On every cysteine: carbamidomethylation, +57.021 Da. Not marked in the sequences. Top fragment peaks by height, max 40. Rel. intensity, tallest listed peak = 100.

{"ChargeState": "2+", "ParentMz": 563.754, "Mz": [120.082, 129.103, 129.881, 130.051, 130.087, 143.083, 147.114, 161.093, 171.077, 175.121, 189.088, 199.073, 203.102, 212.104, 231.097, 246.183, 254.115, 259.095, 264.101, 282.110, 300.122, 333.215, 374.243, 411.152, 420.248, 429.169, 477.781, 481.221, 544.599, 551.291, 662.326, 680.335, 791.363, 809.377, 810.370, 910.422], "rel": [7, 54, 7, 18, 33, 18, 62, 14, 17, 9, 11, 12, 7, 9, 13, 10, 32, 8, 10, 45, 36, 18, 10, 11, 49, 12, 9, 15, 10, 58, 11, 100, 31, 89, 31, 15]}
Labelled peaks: 129.103 [y1-18] | 130.051 [b1] | 130.087 [y1-17] | 147.114 [y1] | 189.088 [a2] | 199.073 [b2-18] | 203.102 [int(TE-28)] | 231.097 [int(TE)] | 246.183 [y2] | 259.095 [int(EE)] | 300.122 [b3-18] | 333.215 [y3] | 420.248 [y4] | 429.169 [b4-18] | 551.291 [y5] | 662.326 [y6-18] | 680.335 [y6] | 791.363 [y7-18] | 809.377 [y7] | 910.422 [y8]
Putative peptide: (ac)-SSTEEMSSVK
Confidence: 99%
Modifications: acetylation on the N-terminus | Calculated mass: 1125.4860 Da | Intensity explained: 72% | Bond coverage: 9 of 9 | Precursor neutral mass: 1125.493 Da

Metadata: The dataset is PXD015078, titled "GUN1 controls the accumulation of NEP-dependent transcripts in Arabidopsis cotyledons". Source organism: Arabidopsis thaliana. Sample conditions: strain: Col-0; genotype: wild type; material: seedlings (cotyledons); treatment: lincomycin; time: 6 days after sowing; extract: soluble protein fraction. Proteins were subjected to digestion with trypsin. Measured on Q Exactive.